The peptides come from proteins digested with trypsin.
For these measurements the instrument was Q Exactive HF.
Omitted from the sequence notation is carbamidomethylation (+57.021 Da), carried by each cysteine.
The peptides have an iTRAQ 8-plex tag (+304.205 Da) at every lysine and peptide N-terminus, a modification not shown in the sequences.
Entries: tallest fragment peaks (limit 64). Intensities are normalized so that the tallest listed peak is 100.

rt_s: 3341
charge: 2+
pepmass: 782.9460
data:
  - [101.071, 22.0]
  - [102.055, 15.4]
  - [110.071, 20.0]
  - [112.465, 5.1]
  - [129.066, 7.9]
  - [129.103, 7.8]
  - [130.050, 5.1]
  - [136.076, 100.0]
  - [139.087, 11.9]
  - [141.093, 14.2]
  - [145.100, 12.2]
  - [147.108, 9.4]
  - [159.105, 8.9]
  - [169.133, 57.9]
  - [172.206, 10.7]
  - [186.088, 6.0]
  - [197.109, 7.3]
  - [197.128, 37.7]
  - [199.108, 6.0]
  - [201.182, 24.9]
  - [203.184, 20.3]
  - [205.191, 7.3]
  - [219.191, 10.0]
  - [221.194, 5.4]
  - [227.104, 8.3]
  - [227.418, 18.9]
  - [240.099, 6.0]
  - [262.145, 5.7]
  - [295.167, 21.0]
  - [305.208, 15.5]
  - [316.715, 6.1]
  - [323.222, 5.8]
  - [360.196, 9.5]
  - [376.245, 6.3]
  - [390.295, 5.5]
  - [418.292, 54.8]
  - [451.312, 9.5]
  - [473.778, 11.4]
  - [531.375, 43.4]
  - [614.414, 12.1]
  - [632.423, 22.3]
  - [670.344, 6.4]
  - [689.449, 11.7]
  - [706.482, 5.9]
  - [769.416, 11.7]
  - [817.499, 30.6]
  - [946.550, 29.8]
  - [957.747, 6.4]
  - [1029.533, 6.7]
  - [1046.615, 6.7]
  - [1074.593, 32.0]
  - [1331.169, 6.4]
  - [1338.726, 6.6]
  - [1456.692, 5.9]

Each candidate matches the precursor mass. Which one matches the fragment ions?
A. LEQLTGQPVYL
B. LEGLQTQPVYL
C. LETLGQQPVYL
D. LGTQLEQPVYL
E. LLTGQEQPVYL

E, which is LLTGQEQPVYL.

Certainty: 99%
Peak labels:
  295.167 y2
  418.292 b1
  531.375 b2
  632.423 b3
  689.449 b4
  817.499 b5
  946.550 b6
  1074.593 b7
  614.414 b3-H2O
  390.295 a1
  169.133 internal-PV-CO
  197.128 internal-PV
  101.071 Imm-Q
  102.055 Imm-E
  136.076 Imm-Y
  305.208 cleaved tag